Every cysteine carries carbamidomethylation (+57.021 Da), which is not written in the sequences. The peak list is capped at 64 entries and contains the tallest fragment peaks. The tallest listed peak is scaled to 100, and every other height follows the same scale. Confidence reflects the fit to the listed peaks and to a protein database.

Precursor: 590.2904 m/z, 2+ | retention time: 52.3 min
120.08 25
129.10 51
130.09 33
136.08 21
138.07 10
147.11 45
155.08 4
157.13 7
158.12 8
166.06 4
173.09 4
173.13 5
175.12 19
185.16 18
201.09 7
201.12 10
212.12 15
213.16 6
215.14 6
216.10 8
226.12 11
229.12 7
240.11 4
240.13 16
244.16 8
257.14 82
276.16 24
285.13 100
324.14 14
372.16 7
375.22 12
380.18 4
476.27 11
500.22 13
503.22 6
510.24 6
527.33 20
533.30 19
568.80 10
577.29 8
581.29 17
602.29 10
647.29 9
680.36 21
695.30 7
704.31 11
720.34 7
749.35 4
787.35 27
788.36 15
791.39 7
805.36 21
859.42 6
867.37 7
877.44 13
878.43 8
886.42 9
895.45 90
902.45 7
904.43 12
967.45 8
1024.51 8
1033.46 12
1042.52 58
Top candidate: HFSQFGTVEK, probability 99%
Chemical formula: C54H78N14O16; Calculated monoisotopic mass: 1178.5720 Da; Precursor mass error: -4.9 ppm; Observed mass: 1178.566 Da; Residues the ladder does not order: none
Peak labels:
imm(F) 120.08
y1-H2O 129.10
y1-NH3 130.09
y1 147.11
internal-TV-CO 173.13
internal-TV 201.12
internal-SQ 216.10
internal-VE 229.12
a2 257.14
y2 276.16
b2 285.13
b3 372.16
y3 375.22
y4 476.27
b4 500.22
internal-FSQF 510.24
y5 533.30
prec-H2O++ 581.29
b5 647.29
y6 680.36
b6 704.31
b7-H2O 787.35
y7-NH3 791.39
b7 805.36
y8-H2O 877.44
y8-NH3 878.43
b8-H2O 886.42
y8 895.45
b8 904.43
y9-H2O 1024.51
b9 1033.46
y9 1042.52

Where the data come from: The biological material was derived from Homo sapiens. Experimental condition: run type: fraction series; strain: HEK293; material: cells; dose: 250 µg peptide; fraction: 05. Ions fragmented via HCD.